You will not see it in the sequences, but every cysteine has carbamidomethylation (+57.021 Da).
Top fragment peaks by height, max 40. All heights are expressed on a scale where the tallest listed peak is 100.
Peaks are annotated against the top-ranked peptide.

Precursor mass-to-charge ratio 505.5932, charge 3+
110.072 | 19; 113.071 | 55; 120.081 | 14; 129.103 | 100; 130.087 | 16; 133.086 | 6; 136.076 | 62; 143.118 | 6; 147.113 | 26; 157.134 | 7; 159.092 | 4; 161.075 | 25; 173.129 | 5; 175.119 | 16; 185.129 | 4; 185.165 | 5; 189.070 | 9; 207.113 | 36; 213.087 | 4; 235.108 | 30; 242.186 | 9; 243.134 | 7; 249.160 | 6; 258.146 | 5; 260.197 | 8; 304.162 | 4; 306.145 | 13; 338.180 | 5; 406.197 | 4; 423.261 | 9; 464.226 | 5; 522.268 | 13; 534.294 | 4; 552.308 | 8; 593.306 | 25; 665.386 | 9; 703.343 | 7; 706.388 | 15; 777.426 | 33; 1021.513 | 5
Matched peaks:
ion	m/z
y1	147.113
y2	260.197
y3	423.261
y4	552.308
y5	665.386
b2	189.070
b7	703.343
y1-18	129.103
y1-17	130.087
y2-18	242.186
y4-18	534.294
b4-17^2	207.113
a2	161.075
int. LEY	406.197
imm(Y)	136.076
Leading candidate: GMLKDSAM[Oxidation]LEYLK (99%)
PTMs: oxidation on M8
Molecular formula: C66H111N15O21S2
Mass error: +3.8 ppm
Bonds covered: 7 of 12
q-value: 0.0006
Source protein: Ezrin (Ezr, P26040)

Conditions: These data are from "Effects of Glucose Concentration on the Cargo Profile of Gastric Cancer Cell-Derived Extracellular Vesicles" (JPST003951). Sample source (organism): Mus musculus. Sample conditions: strain: GAN-KP gastric cancer cells; material: extracellular vesicles from conditioned medium. Enzymatic digestion was performed using trypsin. The data come from Q Exactive.